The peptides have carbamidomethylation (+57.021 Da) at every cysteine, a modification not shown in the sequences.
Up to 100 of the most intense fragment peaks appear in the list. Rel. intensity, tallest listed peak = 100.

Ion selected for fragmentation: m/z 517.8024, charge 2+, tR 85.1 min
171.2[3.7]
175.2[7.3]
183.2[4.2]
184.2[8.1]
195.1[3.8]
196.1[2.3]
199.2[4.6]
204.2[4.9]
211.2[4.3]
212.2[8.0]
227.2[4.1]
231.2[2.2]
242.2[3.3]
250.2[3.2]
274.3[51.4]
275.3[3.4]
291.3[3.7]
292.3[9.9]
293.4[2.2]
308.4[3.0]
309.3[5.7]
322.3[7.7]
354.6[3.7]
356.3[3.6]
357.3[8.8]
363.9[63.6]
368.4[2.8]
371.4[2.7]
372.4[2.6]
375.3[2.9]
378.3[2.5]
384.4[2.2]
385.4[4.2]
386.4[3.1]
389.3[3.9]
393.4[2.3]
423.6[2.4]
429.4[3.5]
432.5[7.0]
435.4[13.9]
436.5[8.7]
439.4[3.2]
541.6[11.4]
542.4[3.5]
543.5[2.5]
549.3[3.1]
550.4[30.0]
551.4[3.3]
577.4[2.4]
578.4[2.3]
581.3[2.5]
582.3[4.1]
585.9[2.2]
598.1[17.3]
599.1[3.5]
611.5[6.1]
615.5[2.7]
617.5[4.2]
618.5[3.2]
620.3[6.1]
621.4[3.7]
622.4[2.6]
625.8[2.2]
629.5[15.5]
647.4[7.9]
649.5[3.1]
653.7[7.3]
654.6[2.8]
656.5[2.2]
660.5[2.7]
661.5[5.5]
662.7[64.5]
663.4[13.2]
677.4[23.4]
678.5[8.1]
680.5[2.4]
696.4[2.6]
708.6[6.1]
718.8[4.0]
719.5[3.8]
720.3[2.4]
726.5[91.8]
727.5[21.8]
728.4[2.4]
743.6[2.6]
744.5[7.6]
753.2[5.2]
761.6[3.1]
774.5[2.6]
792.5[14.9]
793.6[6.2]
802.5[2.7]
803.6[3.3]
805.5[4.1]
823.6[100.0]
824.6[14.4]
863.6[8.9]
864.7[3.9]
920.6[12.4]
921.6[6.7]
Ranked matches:
1. NPPPLLEVR, probability 0.98
Modifications: none
Formula: C47H79N13O13
Monoisotopic mass: 1033.5920 Da
Error: -1.7 ppm
Backbone bonds with an ion: 6 of 8
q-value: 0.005
From protein: DNA ligase (ligA, Q6MRL9)
Order taken from the database: L5-E7
What each peak is: 175.2 = y1 | 274.3 = y2 | 629.5 = y5 | 726.5 = y6 | 363.9 = y6++ | 823.6 = y7 | 920.6 = y8 | 212.2 = b2 | 309.3 = b3 | 761.6 = b7 | 708.6 = y6-H2O | 805.5 = y7-H2O | 195.1 = b2-NH3 | 291.3 = b3-H2O | 292.3 = b3-NH3 | 615.5 = b6-NH3 | 744.5 = b7-NH3 | 184.2 = a2 | 727.5 = y6 isotope | 824.6 = y7 isotope | 921.6 = y8 isotope

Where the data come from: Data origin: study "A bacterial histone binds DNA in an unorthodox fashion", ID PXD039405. The sample: organism: Bdellovibrio bacteriovorus; material: cells; extract: sucrose gradient top fraction (soluble cytosolic proteins); method: LTQ Orbitrap Velos, CID, 120 min stepped gradient. Enzymatic digestion was performed using trypsin. Fragmentation: CID. MS2 resolution: low (0.5 m/z tolerance).